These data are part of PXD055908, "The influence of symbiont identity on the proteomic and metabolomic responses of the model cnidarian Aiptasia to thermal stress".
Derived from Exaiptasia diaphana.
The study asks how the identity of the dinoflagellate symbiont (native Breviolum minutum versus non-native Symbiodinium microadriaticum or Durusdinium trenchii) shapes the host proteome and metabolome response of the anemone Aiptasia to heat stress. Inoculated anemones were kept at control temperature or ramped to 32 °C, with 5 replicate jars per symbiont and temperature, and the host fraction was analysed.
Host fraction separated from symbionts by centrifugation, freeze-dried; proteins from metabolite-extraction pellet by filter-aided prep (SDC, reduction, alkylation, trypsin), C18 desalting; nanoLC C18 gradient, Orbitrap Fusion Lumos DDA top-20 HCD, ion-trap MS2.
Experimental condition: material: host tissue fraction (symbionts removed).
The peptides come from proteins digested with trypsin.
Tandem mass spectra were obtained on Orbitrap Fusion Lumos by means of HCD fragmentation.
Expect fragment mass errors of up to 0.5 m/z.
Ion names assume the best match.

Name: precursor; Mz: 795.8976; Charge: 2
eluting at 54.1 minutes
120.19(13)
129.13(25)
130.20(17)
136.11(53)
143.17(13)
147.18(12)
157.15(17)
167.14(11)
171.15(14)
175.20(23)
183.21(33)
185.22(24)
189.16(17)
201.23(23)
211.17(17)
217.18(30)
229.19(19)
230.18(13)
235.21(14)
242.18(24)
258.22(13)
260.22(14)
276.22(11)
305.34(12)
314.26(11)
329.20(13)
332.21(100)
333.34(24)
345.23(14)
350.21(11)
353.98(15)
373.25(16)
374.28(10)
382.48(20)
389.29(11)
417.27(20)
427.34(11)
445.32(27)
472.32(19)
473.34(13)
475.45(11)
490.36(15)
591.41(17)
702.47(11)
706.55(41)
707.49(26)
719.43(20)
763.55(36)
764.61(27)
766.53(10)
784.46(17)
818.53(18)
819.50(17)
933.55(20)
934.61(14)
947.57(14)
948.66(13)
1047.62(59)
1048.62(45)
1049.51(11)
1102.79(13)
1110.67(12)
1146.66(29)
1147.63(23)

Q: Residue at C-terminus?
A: Lysine, i.e. K.

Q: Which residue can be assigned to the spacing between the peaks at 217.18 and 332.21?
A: Observed difference: 115.03. Matching residue: aspartate (D). Residue mass: 115.03.

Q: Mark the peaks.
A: y1-H2O (129.13), y1 (147.18), a2 (189.16), b2 (217.18), y2-H2O (258.22), y2 (276.22), b3-H2O (314.26), b3 (332.21), y3 (389.29), a4 (417.27), b4-H2O (427.34), b4 (445.32), y4-H2O (472.32), y4 (490.36), y5 (591.41), y6-NH3 (702.47), y6 (719.43), y7 (818.53), y8 (933.55), y8 iso1 (934.61), y9 (1047.62), y9 iso1 (1048.62), y10 (1146.66), y10 iso1 (1147.63)

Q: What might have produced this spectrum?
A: {"SEDLVNDVQTTLEK": "99%"}

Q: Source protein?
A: Bifunctional glutamate/proline--tRNA ligase (A0A913YA95), residues 1348 to 1361.